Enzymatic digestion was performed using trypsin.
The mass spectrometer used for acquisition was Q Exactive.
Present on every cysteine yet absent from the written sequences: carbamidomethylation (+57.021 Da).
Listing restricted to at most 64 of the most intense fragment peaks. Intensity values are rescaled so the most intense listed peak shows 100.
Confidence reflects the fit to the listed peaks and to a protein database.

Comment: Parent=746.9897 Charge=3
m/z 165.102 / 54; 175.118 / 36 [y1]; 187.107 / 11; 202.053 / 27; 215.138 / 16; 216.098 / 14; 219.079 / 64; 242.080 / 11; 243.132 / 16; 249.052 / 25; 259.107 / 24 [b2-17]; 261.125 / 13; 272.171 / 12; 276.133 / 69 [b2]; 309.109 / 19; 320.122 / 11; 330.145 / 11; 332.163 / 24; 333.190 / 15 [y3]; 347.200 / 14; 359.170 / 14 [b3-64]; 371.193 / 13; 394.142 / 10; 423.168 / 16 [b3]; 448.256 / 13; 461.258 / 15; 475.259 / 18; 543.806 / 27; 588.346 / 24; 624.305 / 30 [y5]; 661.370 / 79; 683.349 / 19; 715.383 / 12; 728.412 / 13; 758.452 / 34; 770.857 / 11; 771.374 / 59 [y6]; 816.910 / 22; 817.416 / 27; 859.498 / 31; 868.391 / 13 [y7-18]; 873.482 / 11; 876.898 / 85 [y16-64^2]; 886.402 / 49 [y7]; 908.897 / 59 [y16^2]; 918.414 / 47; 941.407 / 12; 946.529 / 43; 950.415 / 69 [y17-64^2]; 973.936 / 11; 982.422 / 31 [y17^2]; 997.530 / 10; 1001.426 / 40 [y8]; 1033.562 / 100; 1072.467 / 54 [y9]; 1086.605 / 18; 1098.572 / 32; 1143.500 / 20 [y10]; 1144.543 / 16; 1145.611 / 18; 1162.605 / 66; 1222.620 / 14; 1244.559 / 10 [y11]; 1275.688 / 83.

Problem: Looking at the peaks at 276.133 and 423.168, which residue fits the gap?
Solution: The residue mass of methionine (M) with oxidation is 147.035, which matches the gap of 147.035.

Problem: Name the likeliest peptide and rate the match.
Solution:
1. FQM[+15.9949]PDRGM[+15.9949]TAADDFYQGTR (99%)
Probably co-isolated: AM[+15.9949]LESSTGLIQTAR [z=2] - b2 219.079, b3 332.163, y3 347.200, y4 475.259, y5 588.346, y7 758.452, y8 859.498, y9 946.529, y10 1033.562, y11 1162.605, y12 1275.688